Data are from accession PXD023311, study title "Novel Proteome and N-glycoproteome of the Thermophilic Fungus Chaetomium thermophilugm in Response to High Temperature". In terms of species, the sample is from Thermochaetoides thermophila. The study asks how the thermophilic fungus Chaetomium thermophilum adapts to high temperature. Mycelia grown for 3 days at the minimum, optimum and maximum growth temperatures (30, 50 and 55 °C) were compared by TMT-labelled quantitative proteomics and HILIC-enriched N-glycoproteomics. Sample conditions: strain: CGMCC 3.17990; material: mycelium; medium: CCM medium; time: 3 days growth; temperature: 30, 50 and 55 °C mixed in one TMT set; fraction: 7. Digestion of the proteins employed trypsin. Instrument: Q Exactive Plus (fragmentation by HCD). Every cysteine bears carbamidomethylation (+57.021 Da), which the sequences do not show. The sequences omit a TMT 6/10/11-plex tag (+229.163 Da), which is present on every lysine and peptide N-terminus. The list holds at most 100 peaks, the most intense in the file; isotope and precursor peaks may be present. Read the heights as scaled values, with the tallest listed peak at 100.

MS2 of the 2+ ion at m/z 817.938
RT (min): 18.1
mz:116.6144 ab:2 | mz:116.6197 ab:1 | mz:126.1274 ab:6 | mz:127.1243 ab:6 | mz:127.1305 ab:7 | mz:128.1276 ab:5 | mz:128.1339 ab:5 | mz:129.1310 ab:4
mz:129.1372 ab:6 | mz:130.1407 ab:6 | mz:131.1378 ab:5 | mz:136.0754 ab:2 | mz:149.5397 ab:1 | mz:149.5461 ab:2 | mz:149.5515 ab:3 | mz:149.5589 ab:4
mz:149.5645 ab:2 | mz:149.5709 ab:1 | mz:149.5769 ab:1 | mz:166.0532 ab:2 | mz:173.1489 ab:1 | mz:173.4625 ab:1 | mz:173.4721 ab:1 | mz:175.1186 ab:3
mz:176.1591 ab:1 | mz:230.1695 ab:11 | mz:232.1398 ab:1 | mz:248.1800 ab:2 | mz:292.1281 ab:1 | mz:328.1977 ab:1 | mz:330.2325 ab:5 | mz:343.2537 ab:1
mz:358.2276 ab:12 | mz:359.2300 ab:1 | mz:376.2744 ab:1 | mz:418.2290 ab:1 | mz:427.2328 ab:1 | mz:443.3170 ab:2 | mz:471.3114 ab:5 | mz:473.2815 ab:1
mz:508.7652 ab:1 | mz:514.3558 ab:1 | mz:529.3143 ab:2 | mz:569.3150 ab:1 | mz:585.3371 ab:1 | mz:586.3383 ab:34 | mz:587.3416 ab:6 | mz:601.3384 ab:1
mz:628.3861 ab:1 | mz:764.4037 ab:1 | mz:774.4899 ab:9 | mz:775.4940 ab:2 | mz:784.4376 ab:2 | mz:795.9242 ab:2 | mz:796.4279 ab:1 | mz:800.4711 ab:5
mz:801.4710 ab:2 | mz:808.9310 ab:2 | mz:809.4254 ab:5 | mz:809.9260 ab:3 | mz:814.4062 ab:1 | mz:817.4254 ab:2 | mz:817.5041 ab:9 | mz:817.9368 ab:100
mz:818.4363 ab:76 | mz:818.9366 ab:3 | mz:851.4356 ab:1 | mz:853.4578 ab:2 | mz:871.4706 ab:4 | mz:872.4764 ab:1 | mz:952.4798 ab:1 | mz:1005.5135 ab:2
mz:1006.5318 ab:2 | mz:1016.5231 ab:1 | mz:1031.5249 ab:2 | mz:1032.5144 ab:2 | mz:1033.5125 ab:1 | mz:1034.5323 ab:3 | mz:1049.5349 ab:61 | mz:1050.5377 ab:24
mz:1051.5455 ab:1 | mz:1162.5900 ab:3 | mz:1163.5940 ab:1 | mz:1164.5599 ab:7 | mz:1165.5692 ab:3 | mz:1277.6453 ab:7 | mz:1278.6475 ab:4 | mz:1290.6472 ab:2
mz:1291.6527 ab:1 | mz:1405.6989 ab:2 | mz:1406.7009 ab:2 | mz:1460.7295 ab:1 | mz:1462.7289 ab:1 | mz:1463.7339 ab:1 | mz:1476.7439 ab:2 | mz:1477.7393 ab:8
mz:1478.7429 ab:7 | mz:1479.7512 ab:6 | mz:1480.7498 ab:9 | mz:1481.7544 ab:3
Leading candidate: QIDPTSYQQIGR, high
Calculated monoisotopic mass: 1633.8627 Da
Matched intensity: 81%
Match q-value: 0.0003
Organism: Chaetomium thermophilum
Annotated peaks:
  126.1274 tag reporter
  127.1243 tag reporter
  127.1305 tag reporter
  128.1276 tag reporter
  128.1339 tag reporter
  129.1310 tag reporter
  129.1372 tag reporter
  130.1407 tag reporter
  131.1378 tag reporter
  136.0754 imm. Y
  175.1186 y1
  230.1695 tag ion
  232.1398 y2
  292.1281 int(YQ)
  328.1977 y3-NH3
  330.2325 a1
  358.2276 b1
  359.2300 b1 M+1
  443.3170 a2
  471.3114 b2
  473.2815 y4
  569.3150 b3-NH3
  586.3383 b3
  587.3416 b3 M+1
  601.3384 y5
  764.4037 y6
  784.4376 b5
  808.9310 p-H2O^2+
  809.4254 p-NH3^2+
  809.9260 p-NH3^2+ M+1
  817.9368 p^2+
  818.4363 p^2+ M+1
  818.9366 p^2+ M+2
  851.4356 y7
  853.4578 b6-H2O
  871.4706 b6
  872.4764 b6 M+1
  952.4798 y8
  1006.5318 a7
  1016.5231 b7-H2O
  1031.5249 y9-H2O
  1032.5144 y9-NH3
  1033.5125 y9-NH3 M+1
  1034.5323 b7
  1049.5349 y9
  1050.5377 y9 M+1
  1051.5455 y9 M+2
  1162.5900 b8
  1163.5940 b8 M+1
  1164.5599 y10
  1165.5692 y10 M+1
  1277.6453 y11
  1278.6475 y11 M+1
  1290.6472 b9
  1291.6527 b9 M+1